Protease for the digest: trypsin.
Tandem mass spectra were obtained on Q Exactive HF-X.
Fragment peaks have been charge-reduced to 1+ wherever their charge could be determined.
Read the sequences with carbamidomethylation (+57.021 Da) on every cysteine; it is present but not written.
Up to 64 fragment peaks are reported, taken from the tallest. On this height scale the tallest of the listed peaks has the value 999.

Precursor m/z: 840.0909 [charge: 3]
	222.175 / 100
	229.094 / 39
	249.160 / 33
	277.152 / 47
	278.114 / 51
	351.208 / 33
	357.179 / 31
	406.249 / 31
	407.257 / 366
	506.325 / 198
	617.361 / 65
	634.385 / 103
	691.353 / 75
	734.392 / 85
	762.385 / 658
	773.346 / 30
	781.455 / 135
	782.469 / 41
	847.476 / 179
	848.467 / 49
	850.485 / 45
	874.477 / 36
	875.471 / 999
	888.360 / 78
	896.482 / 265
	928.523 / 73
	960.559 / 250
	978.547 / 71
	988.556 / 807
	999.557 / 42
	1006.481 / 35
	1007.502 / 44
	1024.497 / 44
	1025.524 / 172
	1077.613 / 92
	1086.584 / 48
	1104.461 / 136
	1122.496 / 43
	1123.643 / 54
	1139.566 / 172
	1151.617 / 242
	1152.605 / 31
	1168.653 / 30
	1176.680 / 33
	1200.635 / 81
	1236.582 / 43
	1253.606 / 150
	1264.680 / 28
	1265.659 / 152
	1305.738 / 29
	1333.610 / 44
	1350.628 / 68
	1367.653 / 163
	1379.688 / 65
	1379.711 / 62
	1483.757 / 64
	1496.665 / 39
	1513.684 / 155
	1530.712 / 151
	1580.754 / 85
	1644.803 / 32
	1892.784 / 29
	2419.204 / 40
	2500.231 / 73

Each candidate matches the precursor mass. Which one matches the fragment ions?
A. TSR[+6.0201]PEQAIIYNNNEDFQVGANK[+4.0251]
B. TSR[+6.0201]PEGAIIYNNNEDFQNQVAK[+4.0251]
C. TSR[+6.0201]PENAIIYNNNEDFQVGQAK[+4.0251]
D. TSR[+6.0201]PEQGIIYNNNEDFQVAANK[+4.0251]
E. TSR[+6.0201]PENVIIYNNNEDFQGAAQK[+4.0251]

Best fit: C
A count of matched b and y ions gives 1 for A, 2 for B, 19 for C, 17 for D and 2 for E.

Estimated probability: 99%
What each peak is:
222.18 y2
407.26 y4
506.33 y5
634.39 y6
781.46 y7
896.48 y8
1025.52 y9
1139.57 y10
1253.61 y11
1367.65 y12
1530.71 y13
351.21 b3
691.35 b6
762.39 b7
875.47 b8
988.56 b9
1151.62 b10
1265.66 b11
1379.71 b12
617.36 y6-17
1007.50 y9-18
1236.58 y11-17
1350.63 y12-17
1513.68 y13-17
734.39 a7
847.48 a8
960.56 a9
229.09 internal NN
278.11 internal YN